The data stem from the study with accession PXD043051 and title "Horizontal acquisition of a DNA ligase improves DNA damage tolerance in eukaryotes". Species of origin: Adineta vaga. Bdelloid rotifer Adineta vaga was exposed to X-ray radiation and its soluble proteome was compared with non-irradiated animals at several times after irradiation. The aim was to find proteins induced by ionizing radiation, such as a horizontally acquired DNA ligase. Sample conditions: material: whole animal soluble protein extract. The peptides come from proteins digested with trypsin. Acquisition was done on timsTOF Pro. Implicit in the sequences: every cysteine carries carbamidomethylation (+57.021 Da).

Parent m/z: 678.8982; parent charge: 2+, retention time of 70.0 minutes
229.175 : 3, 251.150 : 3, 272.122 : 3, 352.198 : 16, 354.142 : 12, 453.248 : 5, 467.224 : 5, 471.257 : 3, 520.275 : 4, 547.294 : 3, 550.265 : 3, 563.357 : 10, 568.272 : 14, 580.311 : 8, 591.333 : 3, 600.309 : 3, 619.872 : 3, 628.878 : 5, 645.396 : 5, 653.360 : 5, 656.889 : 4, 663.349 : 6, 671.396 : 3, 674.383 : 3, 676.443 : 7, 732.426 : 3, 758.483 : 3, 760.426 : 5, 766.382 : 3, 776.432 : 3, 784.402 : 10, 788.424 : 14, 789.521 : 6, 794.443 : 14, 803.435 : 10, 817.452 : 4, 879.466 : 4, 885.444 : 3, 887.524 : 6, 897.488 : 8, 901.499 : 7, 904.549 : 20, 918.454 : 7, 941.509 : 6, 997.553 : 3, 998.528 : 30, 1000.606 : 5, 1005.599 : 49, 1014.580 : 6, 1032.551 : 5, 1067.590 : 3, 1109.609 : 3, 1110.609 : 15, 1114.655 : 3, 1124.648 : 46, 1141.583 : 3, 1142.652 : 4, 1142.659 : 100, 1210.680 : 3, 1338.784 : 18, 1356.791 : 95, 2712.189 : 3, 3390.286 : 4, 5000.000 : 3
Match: TLHTDILFGLVK, 90%; alternatively TLHTDLLFGIVK, 10%
Mods: none
Elemental formula: C64H105N15O17
Bond coverage: 9 of 11
Stretches of unproven order: T1-L2, L10-V11
Labelled peaks, assuming the first:
563.357,y5
676.443,y6
789.521,y7
904.549,y8
1005.599,y9
1142.659,y10
352.198,b3
453.248,b4
568.272,b5
794.443,b7
941.509,b8
471.257,b8^2
998.528,b9
1210.680,b11
887.524,y8-NH3
1124.648,y10-H2O
550.265,b5-H2O
663.349,b6-H2O
776.432,b7-H2O
1356.791,precursor
251.150,internal-LH
354.142,internal-HTD
467.224,internal-LHTD